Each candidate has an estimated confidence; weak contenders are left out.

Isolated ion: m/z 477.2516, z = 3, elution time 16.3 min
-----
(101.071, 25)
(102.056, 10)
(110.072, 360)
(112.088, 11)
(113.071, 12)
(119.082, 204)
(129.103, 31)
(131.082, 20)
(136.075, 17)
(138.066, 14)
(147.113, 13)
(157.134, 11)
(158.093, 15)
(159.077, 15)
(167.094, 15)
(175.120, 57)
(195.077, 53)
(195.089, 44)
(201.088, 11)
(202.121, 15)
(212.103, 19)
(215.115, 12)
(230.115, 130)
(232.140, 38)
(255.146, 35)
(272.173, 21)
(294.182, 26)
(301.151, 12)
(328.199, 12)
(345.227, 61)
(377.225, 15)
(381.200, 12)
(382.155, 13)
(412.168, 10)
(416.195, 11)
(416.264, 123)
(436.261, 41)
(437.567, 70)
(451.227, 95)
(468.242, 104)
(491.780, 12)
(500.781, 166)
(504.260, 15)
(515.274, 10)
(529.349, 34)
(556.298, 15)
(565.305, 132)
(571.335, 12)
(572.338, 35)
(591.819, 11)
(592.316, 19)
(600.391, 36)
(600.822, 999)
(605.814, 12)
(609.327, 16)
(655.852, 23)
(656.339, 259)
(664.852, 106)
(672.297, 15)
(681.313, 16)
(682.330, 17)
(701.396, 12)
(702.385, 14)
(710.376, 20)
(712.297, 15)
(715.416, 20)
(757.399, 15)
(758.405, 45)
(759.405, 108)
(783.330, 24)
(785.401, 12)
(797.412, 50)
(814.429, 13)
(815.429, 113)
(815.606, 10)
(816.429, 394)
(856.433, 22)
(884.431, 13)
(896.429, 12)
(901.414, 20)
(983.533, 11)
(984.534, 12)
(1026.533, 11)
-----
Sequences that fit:
- TQAEERDALALGR (firm)
Matched intensity: 52%
Cleavages seen: 12 of 12
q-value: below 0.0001
Protein: MEMO1 family protein DVU_2897 (DVU_2897, Q727F8)
Residues: 245-257
Observed mass: 1428.733 Da
Order not shown by the fragments: none
Marked peaks: 175.120 -> y_1, 232.140 -> y_2, 345.227 -> y_3, 416.264 -> y_4, 529.349 -> y_5, 600.391 -> y_6, 715.416 -> y_7, 436.261 -> y_8(2+), 500.781 -> y_9(2+), 565.305 -> y_10(2+), 600.822 -> y_11(2+), 664.852 -> y_12(2+), 230.115 -> b_2, 301.151 -> b_3, 901.414 -> b_8, 158.093 -> y_1-17, 215.115 -> y_2-17, 328.199 -> y_3-17, 983.533 -> y_9-17, 491.780 -> y_9-18(2+), 556.298 -> y_10-18(2+), 591.819 -> y_11-18(2+), 592.316 -> y_11-17(2+), 655.852 -> y_12-18(2+), 656.339 -> y_12-17(2+), 212.103 -> b_2-18, 202.121 -> a_2, 201.088 -> internal AE, 101.071 -> Q immonium, 102.056 -> E immonium, 112.088 -> R-17 immonium, 984.534 -> y_9-17 isotope

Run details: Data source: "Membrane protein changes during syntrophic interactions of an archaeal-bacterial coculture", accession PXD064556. The study's record names Nitratidesulfovibrio vulgaris str. Hildenborough and Methanococcus maripaludis S2. Recorded for this sample: material: whole cells; medium: CCMA medium, anaerobic, 37 °C; time: stationary phase. For digestion, trypsin was used. Fragmentation by HCD; spectra measured on Orbitrap Exploris 480.